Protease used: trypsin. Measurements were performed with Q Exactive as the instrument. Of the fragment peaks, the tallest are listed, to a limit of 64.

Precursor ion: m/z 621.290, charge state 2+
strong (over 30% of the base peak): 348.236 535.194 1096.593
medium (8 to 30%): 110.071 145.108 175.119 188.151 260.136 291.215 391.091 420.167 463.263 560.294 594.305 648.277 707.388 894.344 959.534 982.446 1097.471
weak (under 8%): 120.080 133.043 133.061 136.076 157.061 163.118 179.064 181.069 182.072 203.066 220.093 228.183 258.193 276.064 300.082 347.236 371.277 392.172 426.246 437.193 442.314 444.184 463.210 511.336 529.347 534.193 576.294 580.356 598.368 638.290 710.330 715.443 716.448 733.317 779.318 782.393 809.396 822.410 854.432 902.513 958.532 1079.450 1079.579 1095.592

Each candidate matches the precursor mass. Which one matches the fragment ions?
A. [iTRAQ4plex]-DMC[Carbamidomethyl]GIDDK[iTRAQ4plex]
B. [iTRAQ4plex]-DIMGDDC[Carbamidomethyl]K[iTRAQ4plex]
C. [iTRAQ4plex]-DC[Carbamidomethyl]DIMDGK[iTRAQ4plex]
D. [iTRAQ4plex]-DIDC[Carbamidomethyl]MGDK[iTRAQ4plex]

C, which is [iTRAQ4plex]-DC[Carbamidomethyl]DIMDGK[iTRAQ4plex]. Looking at matched b and y ions, we get 3 for A, 3 for B, 13 for C and 7 for D.

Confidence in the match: confident
Matched peaks: 133.043 [imm(C(cam))], 145.108 [intact tag], 260.136 [b1], 276.064 [internal C[Carbamidomethyl]D], 291.215 [y1], 348.236 [y2], 392.172 [a2], 420.167 [b2], 463.263 [y3], 535.194 [b3], 576.294 [y4-H2O], 594.305 [y4], 648.277 [b4], 707.388 [y5], 779.318 [b5], 822.410 [y6], 894.344 [b6], 982.446 [y7]